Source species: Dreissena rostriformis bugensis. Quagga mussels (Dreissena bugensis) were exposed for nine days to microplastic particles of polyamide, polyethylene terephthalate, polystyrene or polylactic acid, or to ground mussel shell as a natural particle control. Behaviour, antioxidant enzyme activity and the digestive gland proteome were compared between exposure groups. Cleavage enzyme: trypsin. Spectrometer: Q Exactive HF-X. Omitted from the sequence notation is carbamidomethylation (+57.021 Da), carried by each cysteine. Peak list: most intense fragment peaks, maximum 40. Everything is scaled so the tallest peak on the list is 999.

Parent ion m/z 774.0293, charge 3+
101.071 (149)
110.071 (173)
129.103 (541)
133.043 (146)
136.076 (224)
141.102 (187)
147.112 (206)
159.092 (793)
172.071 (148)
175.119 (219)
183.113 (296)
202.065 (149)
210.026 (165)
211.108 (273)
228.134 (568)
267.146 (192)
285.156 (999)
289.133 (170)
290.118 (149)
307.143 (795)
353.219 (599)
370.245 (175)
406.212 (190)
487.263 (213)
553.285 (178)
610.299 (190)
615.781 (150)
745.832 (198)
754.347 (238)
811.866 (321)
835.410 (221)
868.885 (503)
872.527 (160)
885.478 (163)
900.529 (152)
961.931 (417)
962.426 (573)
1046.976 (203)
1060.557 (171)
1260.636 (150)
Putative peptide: LNGLWNDQNCNRPQGFVCK
Confidence in the match: 99%
Modified residues: only the fixed ones | Monoisotopic mass: 2319.0637 Da | Protein: C-type lectin domain-containing protein (DPMN_080286, A0A9D3YUT1) | Residues: 1321-1339 | Measured neutral mass: 2319.066 Da | Order not fixed by the main ion series: L1-N2, Q8-R12, P13-Q14
Peak labels: 101.071 immonium Q, 129.103 y1-H2O, 133.043 immonium C(cam), 147.112 y1, 159.092 immonium W, 172.071 int(NG), 211.108 b2-NH3, 228.134 b2, 267.146 b3-H2O, 285.156 b3, 289.133 y2-H2O, 290.118 y2-NH3, 307.143 y2, 406.212 y3, 553.285 y4, 610.299 y5, 745.832 y12-NH3++, 754.347 y12++, 811.866 y13++, 835.410 y7, 868.885 y14++, 961.931 y15++, 962.426 y15++ 13C, 1046.976 y17++